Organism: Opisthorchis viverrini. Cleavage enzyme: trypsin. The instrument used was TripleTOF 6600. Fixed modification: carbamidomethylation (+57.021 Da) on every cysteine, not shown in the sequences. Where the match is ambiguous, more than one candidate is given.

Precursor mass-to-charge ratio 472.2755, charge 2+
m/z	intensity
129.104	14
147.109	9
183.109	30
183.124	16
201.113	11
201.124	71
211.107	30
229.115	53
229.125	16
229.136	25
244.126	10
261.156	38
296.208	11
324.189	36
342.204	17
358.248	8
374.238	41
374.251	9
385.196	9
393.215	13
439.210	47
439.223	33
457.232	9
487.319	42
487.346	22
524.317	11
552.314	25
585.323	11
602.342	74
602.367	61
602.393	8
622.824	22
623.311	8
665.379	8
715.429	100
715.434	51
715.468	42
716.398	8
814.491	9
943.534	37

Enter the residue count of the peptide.
It has 8 residues.

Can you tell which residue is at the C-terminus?
It is lysine (K).

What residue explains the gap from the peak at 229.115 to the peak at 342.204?
The residue matching the gap of 113.089 is leucine or isoleucine (L/I), residue mass 113.084.

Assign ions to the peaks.
| m/z | ion |
|---|---|
| 201.124 | a2 |
| 211.107 | b2-H2O |
| 229.115 | b2 |
| 244.126 | y2-NH3 |
| 261.156 | y2 |
| 324.189 | b3-H2O |
| 342.204 | b3 |
| 374.238 | y3 |
| 439.223 | b4-H2O |
| 457.232 | b4 |
| 487.319 | y4 |
| 552.314 | b5-H2O |
| 585.323 | y5-NH3 |
| 602.342 | y5 |
| 665.379 | b6-H2O |
| 715.434 | y6 |
| 814.491 | y7 |

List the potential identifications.
EVLDLLNK, 99%

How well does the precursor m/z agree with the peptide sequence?
By calculation the m/z is 472.2766, which means an error of -2.3 ppm.

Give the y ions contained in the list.
y2, y3, y4, y5, y6 and y7.